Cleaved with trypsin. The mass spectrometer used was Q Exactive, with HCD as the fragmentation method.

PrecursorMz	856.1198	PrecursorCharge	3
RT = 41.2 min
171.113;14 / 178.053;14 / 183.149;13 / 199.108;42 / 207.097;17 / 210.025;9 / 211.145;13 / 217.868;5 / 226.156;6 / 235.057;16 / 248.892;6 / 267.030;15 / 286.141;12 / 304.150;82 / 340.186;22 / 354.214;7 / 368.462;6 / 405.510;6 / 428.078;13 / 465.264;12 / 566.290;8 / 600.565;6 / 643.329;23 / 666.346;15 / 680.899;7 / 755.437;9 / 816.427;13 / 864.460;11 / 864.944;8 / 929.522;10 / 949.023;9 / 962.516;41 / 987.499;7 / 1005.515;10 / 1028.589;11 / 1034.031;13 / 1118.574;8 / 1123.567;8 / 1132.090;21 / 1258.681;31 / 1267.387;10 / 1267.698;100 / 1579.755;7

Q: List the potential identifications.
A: KPQPDHILVTEPKDEPVPLEPTS
Reliability: near certain, 99%

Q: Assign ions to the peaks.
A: 171.113 (int PT-CO), 183.149 (int PL-CO), 199.108 (int PT), 207.097 (y2), 211.145 (int PL), 226.156 (b2), 286.141 (y3-H2O), 304.150 (y3), 340.186 (int PLE), 354.214 (b3), 465.264 (b8++), 566.290 (b5), 643.329 (y6), 666.346 (int PKDEPV), 816.427 (b7), 864.460 (b15++), 929.522 (b8), 962.516 (b17++), 1028.589 (b9), 1132.090 (b20++), 1258.681 (b11)

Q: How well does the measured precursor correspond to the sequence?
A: The calculated m/z is 856.1182, so the error is +1.9 ppm.

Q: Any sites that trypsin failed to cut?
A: 1 (after K13).

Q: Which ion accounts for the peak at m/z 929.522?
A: m/z 929.522 = b8; the first 8 residues (KPQPDHIL), charge 1+.

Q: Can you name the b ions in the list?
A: b2, b3, b5, b7, b8, b9, b11, b15, b17 and b20.